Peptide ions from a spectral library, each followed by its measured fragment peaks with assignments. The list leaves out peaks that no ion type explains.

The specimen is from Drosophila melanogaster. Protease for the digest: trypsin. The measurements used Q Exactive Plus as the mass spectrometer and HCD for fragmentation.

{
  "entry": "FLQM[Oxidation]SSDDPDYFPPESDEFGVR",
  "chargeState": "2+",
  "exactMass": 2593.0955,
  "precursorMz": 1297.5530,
  "peak_list": {"233.165": [23, "a2"], "261.160": [18, "b2"], "274.188": [11, "y2"], "276.101": [19, "internal QM[Oxidation]"], "331.209": [41, "y3"], "363.134": [11, "internal QM[Oxidation]S"], "389.219": [60, "b3"], "478.277": [29, "y4"], "536.254": [55, "b4"], "605.277": [17, "b5-H2O"], "607.321": [51, "y5"], "623.286": [25, "b5"], "692.309": [13, "b6-H2O"], "722.346": [27, "y6"], "809.380": [62, "y7"], "876.374": [16, "y15-H2O^2+"], "922.363": [16, "b8-H2O"], "938.420": [12, "y8"], "940.371": [78, "b8"], "1035.476": [106, "y9"], "1114.511": [36, "y10-H2O"], "1132.528": [1000, "y10"], "1152.454": [14, "b10"], "1251.516": [21, "b11-CH4SO"], "1279.597": [166, "y11"], "1315.518": [44, "b11"], "1398.580": [24, "b12-CH4SO"], "1442.661": [67, "y12"], "1445.564": [28, "b12-NH3"], "1462.584": [94, "b12"], "1637.728": [10, "y14-NH3"], "1654.741": [215, "y14"], "1769.758": [30, "y15"], "1884.785": [24, "y16"], "1971.841": [27, "y17"], "2058.848": [38, "y18"]}
}
How sure: near certain

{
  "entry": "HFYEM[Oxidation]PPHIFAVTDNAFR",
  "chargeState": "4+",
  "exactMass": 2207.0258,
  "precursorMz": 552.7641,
  "peak_list": {"158.093": [48, "y1-NH3"], "171.113": [126, "internal AV"], "173.129": [78, "internal VT-CO"], "175.119": [354, "y1"], "201.124": [45, "internal VT"], "217.082": [99, "internal TD"], "257.140": [166, "a2"], "261.158": [44, "internal IF"], "285.134": [351, "b2"], "305.161": [63, "y2-NH3"], "322.188": [259, "y2"], "362.176": [55, "y6^2+"], "393.225": [210, "y3"], "448.199": [71, "b3"], "490.242": [85, "y4-NH3"], "507.269": [554, "y4"], "528.224": [411, "b8^2+"], "584.765": [298, "b9^2+"], "604.282": [46, "y5-H2O"], "605.267": [88, "y5-NH3"], "622.294": [439, "y5"], "658.301": [523, "b10^2+"], "693.819": [1000, "b11^2+"], "705.332": [50, "y6-H2O"], "706.318": [91, "y6-NH3"], "723.342": [309, "y6"], "724.277": [60, "b5"], "743.354": [214, "b12^2+"], "784.874": [50, "b13-H2O^2+"]}
}
How sure: near certain

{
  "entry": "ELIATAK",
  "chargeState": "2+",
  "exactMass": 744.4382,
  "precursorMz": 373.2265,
  "peak_list": {"84.045": [35, "imm(E-H2O)"], "84.081": [49, "imm(K-NH3)"], "86.097": [1000, "imm(L/I)"], "102.055": [35, "a1"], "129.103": [80, "y1-H2O"], "130.086": [36, "y1-NH3"], "147.113": [127, "y1"], "157.134": [18, "internal IA-CO"], "173.092": [20, "internal AT"], "185.129": [37, "internal IA"], "200.140": [16, "y2-H2O"], "215.139": [182, "a2"], "218.150": [130, "y2"], "225.124": [93, "b2-H2O"], "243.134": [46, "b2"], "243.158": [23, "y5-H2O^2+"], "252.163": [131, "y5^2+"], "268.166": [15, "internal IAT-H2O"], "286.176": [15, "internal IAT"], "301.187": [12, "y3-H2O"], "319.198": [196, "y3"], "338.207": [98, "b3-H2O"], "357.213": [11, "internal IATA"], "390.235": [485, "y4"], "409.246": [13, "b4-H2O"], "485.308": [22, "y5-H2O"], "503.319": [257, "y5"]}
}
How sure: near certain